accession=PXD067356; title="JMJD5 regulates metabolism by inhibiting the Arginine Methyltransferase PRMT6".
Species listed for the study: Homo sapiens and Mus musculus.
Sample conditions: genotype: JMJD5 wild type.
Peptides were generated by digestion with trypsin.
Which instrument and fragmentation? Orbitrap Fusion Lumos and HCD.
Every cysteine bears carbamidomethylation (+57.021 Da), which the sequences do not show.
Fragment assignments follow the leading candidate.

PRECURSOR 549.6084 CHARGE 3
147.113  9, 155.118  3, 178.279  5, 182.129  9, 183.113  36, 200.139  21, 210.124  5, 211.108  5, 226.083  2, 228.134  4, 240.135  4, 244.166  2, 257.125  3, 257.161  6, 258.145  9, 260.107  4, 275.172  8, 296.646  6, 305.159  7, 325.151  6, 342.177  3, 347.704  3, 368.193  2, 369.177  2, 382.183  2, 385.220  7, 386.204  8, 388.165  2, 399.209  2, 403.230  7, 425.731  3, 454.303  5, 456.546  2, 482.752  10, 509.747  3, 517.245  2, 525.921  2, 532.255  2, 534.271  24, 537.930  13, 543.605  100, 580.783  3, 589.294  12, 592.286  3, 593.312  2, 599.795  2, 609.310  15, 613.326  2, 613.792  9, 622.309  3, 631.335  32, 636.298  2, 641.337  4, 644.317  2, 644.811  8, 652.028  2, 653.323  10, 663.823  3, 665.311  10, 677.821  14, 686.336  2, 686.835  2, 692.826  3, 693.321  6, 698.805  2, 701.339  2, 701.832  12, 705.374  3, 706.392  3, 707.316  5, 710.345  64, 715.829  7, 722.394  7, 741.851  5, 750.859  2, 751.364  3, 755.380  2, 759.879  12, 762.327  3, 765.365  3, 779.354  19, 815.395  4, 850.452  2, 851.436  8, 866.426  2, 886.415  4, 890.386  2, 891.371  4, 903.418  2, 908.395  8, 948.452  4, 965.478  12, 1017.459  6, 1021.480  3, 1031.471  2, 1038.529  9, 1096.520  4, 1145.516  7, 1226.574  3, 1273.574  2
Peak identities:
ion	m/z
y1 +K	147.113
y2 +Q	275.172
y3 +Q	403.230
y4 +M	534.271
y5 +M	665.311
y6 +N	779.354
y7 +E	908.395
y8 +I	1021.480
y9^2+ +R	589.294
y10^2+ +Q	653.323
y11^2+ +N	710.345
y12^2+ +V	759.879
b2 +QV	228.134
b3 +N	342.177
b12^2+	750.859
y2-18	257.161
y2-17	258.145
y3-18	385.220
y3-17	386.204
y4-17	517.245
y6-17	762.327
y7-18	890.386
y7-17	891.371
y9-17^2+	580.783
y10-18^2+	644.317
y10-17^2+	644.811
y11-18^2+	701.339
y11-17^2+	701.832
y12-17^2+	751.364
b2-18	210.124
b2-17	211.108
b3-17	325.151
b5-17	609.310
b5-17^2+	305.159
b6-17	722.394
b7-18	850.452
b7-17	851.436
b7-18^2+	425.731
b8-17	965.478
b8-18^2+	482.752
b9-17	1096.520
b10-18	1226.574
b10-18^2+	613.792
b11-18^2+	677.821
b12-18^2+	741.851
a2	200.139
precursor-18^3+	543.605
int. QQ	257.125
int. MQ	260.107
int. MQQ	388.165
int. NQR	399.209
Candidate sequences:
  QVNQRIENMMQQK: 99%
Mods: none
Measured neutral mass: 1645.803 Da
Order not shown by the fragments: none